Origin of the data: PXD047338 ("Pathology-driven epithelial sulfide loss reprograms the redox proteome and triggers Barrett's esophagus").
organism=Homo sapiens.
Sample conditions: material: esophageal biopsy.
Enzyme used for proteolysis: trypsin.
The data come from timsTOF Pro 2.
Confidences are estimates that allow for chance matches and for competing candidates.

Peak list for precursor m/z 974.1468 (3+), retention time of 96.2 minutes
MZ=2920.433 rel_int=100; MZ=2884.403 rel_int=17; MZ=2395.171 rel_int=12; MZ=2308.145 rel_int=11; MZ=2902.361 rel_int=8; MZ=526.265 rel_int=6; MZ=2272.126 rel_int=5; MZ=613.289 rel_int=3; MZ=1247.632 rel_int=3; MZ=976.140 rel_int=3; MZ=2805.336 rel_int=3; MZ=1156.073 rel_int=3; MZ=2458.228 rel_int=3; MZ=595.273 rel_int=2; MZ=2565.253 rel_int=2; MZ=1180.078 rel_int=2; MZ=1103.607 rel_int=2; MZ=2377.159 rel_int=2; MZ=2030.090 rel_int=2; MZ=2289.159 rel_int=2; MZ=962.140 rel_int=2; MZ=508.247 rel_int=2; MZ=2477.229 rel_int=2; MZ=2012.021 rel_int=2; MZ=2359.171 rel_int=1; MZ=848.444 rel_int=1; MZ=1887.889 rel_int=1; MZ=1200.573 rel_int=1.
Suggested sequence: GGPGSAVSPYPTFNPSSDVAALHKAIMVK with a sodium ion in place of a proton (+21.982 Da); the site is not settled, probability 0.40; alternatively anything else, probability 0.60
Neutral mass: 2919.419 Da
What each peak is: b7-H2O = 508.247, b7 = 526.265, b8-H2O = 595.273, b8 = 613.289, b13-H2O = 1200.573, y23++ = 1247.632, y19-H2O = 2030.090, y21 = 2308.145, y22-H2O = 2377.159, y22 = 2395.171, y23-NH3 = 2477.229, y24 = 2565.253, precursor = 2920.433